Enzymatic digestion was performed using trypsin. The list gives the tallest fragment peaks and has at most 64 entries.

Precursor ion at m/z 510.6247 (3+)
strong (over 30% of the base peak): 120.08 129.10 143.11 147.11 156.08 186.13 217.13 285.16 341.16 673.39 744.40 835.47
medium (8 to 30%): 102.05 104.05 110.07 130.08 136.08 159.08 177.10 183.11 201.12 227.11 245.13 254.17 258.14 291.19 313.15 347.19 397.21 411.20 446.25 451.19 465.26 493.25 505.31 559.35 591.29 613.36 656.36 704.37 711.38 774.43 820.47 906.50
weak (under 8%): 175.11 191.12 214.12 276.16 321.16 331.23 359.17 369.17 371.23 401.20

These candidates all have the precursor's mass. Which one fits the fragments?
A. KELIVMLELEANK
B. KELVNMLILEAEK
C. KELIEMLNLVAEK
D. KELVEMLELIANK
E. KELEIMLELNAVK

C, peptide KELIEMLNLVAEK.

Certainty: 99%
Peak annotations:
* 102.05 = Imm-E
* 104.05 = Imm-M
* 129.10 = y1-18
* 258.14 = b2
* 276.16 = y2
* 347.19 = y3
* 371.23 = b3
* 446.25 = y4
* 559.35 = y5
* 613.36 = b5
* 656.36 = y6-17
* 673.39 = y6
* 744.40 = b6